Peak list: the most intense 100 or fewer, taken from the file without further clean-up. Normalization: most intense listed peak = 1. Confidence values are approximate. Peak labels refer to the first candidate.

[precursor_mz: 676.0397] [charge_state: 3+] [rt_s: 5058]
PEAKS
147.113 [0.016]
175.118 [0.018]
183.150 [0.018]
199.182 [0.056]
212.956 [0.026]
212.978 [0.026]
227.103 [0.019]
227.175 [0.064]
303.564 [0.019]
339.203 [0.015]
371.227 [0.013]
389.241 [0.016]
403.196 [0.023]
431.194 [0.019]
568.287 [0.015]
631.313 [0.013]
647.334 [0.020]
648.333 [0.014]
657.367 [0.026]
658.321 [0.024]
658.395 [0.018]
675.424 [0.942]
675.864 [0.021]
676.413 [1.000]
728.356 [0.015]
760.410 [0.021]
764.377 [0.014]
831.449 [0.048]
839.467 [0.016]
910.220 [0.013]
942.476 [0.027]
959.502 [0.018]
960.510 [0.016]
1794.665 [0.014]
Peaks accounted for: 147.11 (y1), 389.24 (y3), 647.33 (y5), 760.41 (y6), 831.45 (y7), 959.50 (y8), 227.18 (b2), 371.23 (y3-H2O), 942.48 (y8-NH3), 839.47 (b8-H2O), 199.18 (a2), 227.10 (internal-PE), 339.20 (internal-PLQ), 431.19 (internal-PEGF), 648.33 (y5 iso1), 960.51 (y8 iso1)
Ranking:
1. ILLPEGFSPLQALEELEK [0.90]
Chemical formula: C94H152N20O29
Calculated mass: 2025.1034 Da
Precursor error: -3.0 ppm
Bond coverage: 7 of 17
Protein: WD repeat-containing protein 81 (WDR81, A0A3S5ZPK5)
Protein positions: 722-739
Species: Bos taurus
Order not shown by the fragments: L3-L10, L16-E17

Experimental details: Sample from Bos taurus. Conditions of this sample: strain: German Holstein; material: kidney cortex and medulla; medium: total mixed ration, 15% crude protein. Digestion enzyme: trypsin. The mass spectrometer used for acquisition was Q Exactive HF.